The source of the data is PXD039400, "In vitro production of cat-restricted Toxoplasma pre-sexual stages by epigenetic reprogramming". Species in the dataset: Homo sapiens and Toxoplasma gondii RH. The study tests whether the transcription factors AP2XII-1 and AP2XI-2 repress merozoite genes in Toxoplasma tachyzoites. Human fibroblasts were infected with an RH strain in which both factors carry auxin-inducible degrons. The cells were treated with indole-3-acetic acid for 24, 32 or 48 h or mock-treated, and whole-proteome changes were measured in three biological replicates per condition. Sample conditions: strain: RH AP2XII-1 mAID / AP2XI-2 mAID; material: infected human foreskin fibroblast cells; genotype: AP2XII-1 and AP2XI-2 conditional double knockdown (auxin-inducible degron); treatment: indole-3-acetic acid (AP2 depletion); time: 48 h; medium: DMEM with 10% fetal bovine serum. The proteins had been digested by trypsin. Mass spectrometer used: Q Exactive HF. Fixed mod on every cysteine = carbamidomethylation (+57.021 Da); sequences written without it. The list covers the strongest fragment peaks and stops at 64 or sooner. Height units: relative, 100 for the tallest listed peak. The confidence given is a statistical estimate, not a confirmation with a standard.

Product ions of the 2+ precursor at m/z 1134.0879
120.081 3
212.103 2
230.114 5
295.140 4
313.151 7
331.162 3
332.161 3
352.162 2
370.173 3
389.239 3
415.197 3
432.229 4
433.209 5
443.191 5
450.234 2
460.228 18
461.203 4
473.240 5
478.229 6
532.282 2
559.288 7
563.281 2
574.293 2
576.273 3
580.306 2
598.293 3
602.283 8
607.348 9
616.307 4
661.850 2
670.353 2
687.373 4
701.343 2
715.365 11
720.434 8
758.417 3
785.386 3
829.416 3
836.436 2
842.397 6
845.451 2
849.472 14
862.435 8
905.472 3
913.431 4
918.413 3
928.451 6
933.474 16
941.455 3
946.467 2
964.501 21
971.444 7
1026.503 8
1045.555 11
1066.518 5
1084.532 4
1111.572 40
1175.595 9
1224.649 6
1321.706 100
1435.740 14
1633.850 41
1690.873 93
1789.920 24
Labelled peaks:
m/z 120.08: imm. F
m/z 212.10: b_2-H2O
m/z 230.11: b_2
m/z 313.15: b_3-H2O
m/z 331.16: b_3
m/z 370.17: internal GPTN
m/z 389.24: y_3
m/z 450.23: a_4
m/z 461.20: b_4-NH3
m/z 473.24: internal PIFD
m/z 478.23: b_4
m/z 559.29: b_5-H2O
m/z 602.28: internal PIFDE
m/z 607.35: y_5
m/z 616.31: b_6-H2O
m/z 670.35: internal PTNPIF
m/z 715.37: internal PIFDEL
m/z 720.43: y_6
m/z 849.47: y_7
m/z 928.45: b_9-H2O
m/z 946.47: b_9
m/z 964.50: y_8
m/z 1026.50: b_10-NH3
m/z 1111.57: y_9
m/z 1224.65: y_10
m/z 1321.71: y_11
m/z 1435.74: y_12
m/z 1633.85: y_14
m/z 1690.87: y_15
m/z 1789.92: y_16
Candidates, best first:
1. QTTFVGPTNPIFDELFALEK (prob. 0.99)
PTMs: none
Theoretical neutral mass: 2266.1522 Da
Explained intensity: 75%
Bonds covered: 14 of 19
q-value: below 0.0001
From protein: 26S proteasome non-ATPase regulatory subunit,putative (BN1205_073380, B9PKI5)
Position in protein: 44-63
Organism: Toxoplasma gondii
Measured neutral mass: 2266.161 Da
Residues whose order the peaks leave open: Q1-T2, P7-T8, F16-A17, L18-K20